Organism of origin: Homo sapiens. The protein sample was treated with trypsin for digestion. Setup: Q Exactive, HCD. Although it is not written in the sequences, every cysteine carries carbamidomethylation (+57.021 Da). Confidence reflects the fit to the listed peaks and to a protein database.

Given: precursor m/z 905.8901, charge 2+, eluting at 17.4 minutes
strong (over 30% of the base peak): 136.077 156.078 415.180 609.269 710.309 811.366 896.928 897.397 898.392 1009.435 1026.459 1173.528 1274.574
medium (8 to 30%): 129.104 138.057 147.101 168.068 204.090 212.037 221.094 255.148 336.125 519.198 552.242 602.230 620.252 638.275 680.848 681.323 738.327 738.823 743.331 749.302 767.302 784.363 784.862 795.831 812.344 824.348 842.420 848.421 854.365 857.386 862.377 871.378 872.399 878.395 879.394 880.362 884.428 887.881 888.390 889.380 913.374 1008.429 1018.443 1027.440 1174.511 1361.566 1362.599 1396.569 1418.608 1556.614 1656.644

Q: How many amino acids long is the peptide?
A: 17 residues long.

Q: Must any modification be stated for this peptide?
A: None to report.

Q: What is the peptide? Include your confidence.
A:
#1 YGDGGSTFQSTTGHCVH | 0.99

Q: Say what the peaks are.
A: 136.077 Imm-Y | 156.078 y1 | 221.094 b2 | 255.148 y2 | 336.125 b3 | 415.180 y3 | 519.198 b6-H2O | 552.242 y4 | 609.269 y5 | 710.309 y6 | 738.327 y14++ | 738.823 y14++ 13C | 767.302 b8-H2O | 795.831 y15++ | 811.366 y7 | 824.348 y16++ | 880.362 y8-H2O | 898.392 y8 | 913.374 b9 | 1008.429 y9-H2O | 1009.435 y9-NH3 | 1026.459 y9 | 1173.528 y10 | 1274.574 y11 | 1361.566 y12 | 1396.569 b14 | 1418.608 y13 | 1556.614 b15

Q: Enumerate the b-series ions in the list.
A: b2, b3, b9, b14 and b15.

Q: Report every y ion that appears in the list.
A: y1, y2, y3, y4, y5, y6, y7, y8, y9, y10, y11, y12, y13, y14, y15 and y16.